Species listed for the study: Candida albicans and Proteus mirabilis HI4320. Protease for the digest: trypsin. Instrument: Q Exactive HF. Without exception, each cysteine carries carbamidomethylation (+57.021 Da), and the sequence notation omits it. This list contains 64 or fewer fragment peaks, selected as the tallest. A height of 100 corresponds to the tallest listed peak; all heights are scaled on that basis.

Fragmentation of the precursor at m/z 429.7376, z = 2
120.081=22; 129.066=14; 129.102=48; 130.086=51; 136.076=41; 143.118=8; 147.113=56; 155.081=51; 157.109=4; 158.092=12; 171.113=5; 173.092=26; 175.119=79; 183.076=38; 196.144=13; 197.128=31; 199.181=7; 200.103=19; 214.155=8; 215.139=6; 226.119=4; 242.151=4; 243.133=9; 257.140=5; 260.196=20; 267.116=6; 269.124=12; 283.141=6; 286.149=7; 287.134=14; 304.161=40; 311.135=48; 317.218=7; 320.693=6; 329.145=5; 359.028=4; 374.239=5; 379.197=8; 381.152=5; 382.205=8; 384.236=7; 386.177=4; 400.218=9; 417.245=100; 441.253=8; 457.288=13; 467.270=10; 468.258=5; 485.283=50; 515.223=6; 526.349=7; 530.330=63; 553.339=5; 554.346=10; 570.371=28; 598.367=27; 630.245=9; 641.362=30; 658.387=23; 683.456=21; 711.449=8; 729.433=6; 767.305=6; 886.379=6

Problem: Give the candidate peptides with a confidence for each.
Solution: EAQILER - secure

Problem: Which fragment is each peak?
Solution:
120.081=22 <?>; 129.066=14 <?>; 129.102=48 <?>; 130.086=51 <?>; 136.076=41 <?>; 143.118=8 <?>; 147.113=56 <?>; 155.081=51 <?>; 157.109=4 <y1-H2O>; 158.092=12 <y1-NH3>; 171.113=5 <?>; 173.092=26 <a2>; 175.119=79 <y1>; 183.076=38 <b2-H2O>; 196.144=13 <?>; 197.128=31 <?>; 199.181=7 <?>; 200.103=19 <internal AQ>; 214.155=8 <internal QI-CO>; 215.139=6 <internal LE-CO>; 226.119=4 <?>; 242.151=4 <internal QI>; 243.133=9 <internal LE>; 257.140=5 <?>; 260.196=20 <?>; 267.116=6 <?>; 269.124=12 <?>; 283.141=6 <?>; 286.149=7 <y2-H2O>; 287.134=14 <y2-NH3>; 304.161=40 <y2>; 311.135=48 <b3-H2O>; 317.218=7 <?>; 320.693=6 <y5-H2O++>; 329.145=5 <b3>; 359.028=4 <?>; 374.239=5 <?>; 379.197=8 <?>; 381.152=5 <?>; 382.205=8 <?>; 384.236=7 <?>; 386.177=4 <?>; 400.218=9 <y3-NH3>; 417.245=100 <y3>; 441.253=8 <?>; 457.288=13 <?>; 467.270=10 <?>; 468.258=5 <?>; 485.283=50 <?>; 515.223=6 <?>; 526.349=7 <?>; 530.330=63 <y4>; 553.339=5 <?>; 554.346=10 <?>; 570.371=28 <?>; 598.367=27 <?>; 630.245=9 <?>; 641.362=30 <y5-NH3>; 658.387=23 <y5>; 683.456=21 <?>; 711.449=8 <?>; 729.433=6 <?>; 767.305=6 <?>; 886.379=6 <?>
Apparently also in the isolation window: DNREDHFHYEGGIK (4+, m/z 429.95): y1 147.113, y2 260.196, y3 317.218, y4 374.239, b3 386.177, b4 515.223, b5 630.245, b6 767.305